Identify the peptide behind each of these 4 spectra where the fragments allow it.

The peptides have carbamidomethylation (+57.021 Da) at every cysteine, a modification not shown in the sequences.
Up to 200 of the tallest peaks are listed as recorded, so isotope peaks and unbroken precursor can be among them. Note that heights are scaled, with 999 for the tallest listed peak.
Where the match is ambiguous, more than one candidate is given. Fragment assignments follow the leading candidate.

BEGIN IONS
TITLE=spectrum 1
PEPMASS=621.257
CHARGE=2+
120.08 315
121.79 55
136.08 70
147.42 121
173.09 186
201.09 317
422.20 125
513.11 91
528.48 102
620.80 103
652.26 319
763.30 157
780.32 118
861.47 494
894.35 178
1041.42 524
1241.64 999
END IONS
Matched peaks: 120.08 Imm-F, 173.09 a2, 201.09 b2, 422.20 y3, 652.26 y5, 763.30 y6-NH3, 780.32 y6, 894.35 y7, 1041.42 y8
Proposed peptide: AEFNQDDGW(+31.99)K
Assignment confidence: good, 90%
Calculated mass: 1240.4996 Da
Intensity explained: 52%
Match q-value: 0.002

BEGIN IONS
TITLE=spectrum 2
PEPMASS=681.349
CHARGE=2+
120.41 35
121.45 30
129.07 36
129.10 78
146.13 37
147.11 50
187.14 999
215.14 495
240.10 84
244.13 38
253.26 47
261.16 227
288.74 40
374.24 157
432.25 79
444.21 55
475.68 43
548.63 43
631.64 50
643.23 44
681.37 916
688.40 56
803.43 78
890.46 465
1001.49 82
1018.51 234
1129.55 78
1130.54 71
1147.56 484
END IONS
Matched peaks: 129.10 y1-H2O, 147.11 y1, 187.14 a2, 215.14 b2, 244.13 y2-NH3, 261.16 y2, 374.24 y3, 688.40 y6, 803.43 y7, 890.46 y8, 1001.49 y9-NH3, 1018.51 y9, 1129.55 y10-H2O, 1130.54 y10-NH3, 1147.56 y10
Proposed peptide: TLEQSN(+0.98)NSLLNK
Assignment confidence: good, 90%
Alternative assignments: TLEQSNN(+0.98)SLLNK - speculative, 5%
The doubt is over which residue is modified.
Calculated mass: 1360.6834 Da
Intensity explained: 70%
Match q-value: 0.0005

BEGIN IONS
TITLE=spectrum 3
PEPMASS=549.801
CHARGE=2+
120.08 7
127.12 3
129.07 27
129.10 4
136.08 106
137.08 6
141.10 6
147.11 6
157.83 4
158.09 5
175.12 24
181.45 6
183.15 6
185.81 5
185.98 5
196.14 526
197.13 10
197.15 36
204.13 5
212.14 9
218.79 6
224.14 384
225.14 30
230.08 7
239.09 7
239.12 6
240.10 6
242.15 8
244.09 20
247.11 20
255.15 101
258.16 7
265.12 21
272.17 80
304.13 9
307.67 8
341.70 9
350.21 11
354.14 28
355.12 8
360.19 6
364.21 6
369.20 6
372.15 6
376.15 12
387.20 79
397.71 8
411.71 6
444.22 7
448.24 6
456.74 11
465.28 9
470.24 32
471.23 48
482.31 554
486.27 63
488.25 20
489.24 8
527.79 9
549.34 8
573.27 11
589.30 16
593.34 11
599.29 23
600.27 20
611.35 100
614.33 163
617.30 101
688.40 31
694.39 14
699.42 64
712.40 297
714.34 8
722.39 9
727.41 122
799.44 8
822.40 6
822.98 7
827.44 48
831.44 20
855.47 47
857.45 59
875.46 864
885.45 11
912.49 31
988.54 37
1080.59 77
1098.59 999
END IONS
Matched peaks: no ion series assigned
Proposed peptide: unidentified

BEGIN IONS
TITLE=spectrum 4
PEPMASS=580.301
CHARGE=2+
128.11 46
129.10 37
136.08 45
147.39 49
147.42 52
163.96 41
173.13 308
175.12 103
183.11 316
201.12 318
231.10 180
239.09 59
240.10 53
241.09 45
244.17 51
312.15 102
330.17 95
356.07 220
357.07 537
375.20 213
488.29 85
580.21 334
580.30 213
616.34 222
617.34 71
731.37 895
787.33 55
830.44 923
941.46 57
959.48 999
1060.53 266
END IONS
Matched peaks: 173.13 a2, 175.12 y1, 183.11 b2-H2O, 201.12 b2, 231.10 TE internal, 312.15 b3-H2O, 330.17 b3, 375.20 y3, 488.29 y4, 580.30 parent++, 616.34 y5, 731.37 y6, 830.44 y7, 959.48 y8, 1060.53 y9
Proposed peptide: VTEVN(+0.98)QLAER
Assignment confidence: firm, 98%
Calculated mass: 1158.5881 Da
Intensity explained: 75%
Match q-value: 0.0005

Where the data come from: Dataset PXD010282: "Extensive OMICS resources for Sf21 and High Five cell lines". Species listed for the study: Spodoptera frugiperda and Trichoplusia ni. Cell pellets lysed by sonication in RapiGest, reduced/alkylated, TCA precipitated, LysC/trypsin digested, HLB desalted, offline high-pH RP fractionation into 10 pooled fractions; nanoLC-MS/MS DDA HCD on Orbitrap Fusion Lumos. Proteolytic enzyme: trypsin. These are deconvoluted peaks, so an ion of higher charge, the precursor included, can appear at its 1+ m/z.